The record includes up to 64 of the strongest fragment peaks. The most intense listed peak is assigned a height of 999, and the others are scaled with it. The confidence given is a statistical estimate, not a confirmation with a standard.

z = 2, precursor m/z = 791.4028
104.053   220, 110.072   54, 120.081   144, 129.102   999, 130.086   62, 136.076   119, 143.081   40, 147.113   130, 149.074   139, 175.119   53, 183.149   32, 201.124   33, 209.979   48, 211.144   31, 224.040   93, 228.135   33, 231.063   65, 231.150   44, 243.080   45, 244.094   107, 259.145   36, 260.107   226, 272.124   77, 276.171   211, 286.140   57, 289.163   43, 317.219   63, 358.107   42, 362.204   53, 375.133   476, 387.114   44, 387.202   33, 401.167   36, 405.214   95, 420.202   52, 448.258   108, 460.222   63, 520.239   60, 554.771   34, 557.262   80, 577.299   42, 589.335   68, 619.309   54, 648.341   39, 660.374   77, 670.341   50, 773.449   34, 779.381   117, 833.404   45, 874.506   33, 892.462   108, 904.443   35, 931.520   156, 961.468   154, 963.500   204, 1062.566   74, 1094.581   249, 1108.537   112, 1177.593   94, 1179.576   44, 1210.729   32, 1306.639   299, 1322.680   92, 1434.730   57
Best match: FKEDVALMAEMGLK
Probability correct: 0.99
Next best: none
Modified residues: none
Elemental formula: C70H116N16O21S2
Error: -2.0 ppm
Cleavages seen: 12 of 13
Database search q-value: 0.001
Measured neutral mass: 1580.791 Da
Explained peaks: 104.053: M immonium | 120.081: F immonium | 129.102: y1-H2O | 130.086: y1-NH3 | 147.113: y1 | 259.145: b2-NH3 | 276.171: b2 | 286.140: DVA internal | 317.219: y3 | 387.202: b3-H2O | 405.214: b3 | 448.258: y4 | 520.239: b4 | 577.299: y5 | 619.309: b5 | 648.341: y6 | 779.381: y7 | 892.462: y8 | 963.500: y9 | 1062.566: y10 | 1177.593: y11 | 1306.639: y12 | 1434.730: y13

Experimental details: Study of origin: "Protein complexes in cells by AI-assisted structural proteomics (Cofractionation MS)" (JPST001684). The biological material was derived from Bacillus subtilis subsp. subtilis str. 168. Experimental condition: strain: 168. Digestion: trypsin. Data were collected on Q Exactive.